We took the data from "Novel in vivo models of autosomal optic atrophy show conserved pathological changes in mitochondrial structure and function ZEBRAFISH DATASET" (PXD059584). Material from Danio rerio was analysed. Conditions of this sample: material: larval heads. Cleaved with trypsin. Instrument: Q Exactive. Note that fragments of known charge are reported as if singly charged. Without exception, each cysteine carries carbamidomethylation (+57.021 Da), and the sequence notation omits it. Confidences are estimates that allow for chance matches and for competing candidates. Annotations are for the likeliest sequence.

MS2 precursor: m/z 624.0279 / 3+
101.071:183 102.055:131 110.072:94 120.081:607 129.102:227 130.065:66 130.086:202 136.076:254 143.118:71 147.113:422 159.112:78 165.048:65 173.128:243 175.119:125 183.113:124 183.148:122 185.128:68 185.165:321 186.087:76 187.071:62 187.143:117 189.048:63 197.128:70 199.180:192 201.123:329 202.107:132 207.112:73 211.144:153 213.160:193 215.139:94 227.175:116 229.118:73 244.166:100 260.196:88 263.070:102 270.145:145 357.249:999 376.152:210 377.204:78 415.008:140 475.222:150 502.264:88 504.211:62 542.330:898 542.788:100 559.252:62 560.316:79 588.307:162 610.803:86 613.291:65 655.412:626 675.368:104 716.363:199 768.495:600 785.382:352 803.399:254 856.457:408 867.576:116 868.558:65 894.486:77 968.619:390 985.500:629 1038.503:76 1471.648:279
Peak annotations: 147.11 -> y1, 260.20 -> y2, 357.25 -> y3, 542.33 -> y5, 655.41 -> y6, 768.50 -> y7, 867.58 -> y8, 968.62 -> y9, 213.16 -> b2, 475.22 -> b4, 588.31 -> b5, 716.36 -> b6, 803.40 -> b7, 129.10 -> y1-18, 130.09 -> y1-17, 785.38 -> b7-18, 985.50 -> b9-18, 185.17 -> a2, 173.13 -> internal VT-28, 183.11 -> internal VT-18, 183.15 -> internal PL-28, 186.09 -> internal GQ, 199.18 -> internal LL-28, 201.12 -> internal VT, 211.14 -> internal PL, 227.18 -> internal LL, 229.12 -> internal DL, 263.07 -> internal M[Oxidation]D, 376.15 -> internal LM[Oxidation]D, 504.21 -> internal M[Oxidation]DLQ, 101.07 -> Imm-Q
Proposed peptide: VLM[Oxidation]DLQSVTVLLGQPLK (confidence 0.99)
Modifications: oxidation on M3; Molecular formula: C84H148N20O25S; Precursor mass error: -1.4 ppm; Intensity explained: 68%; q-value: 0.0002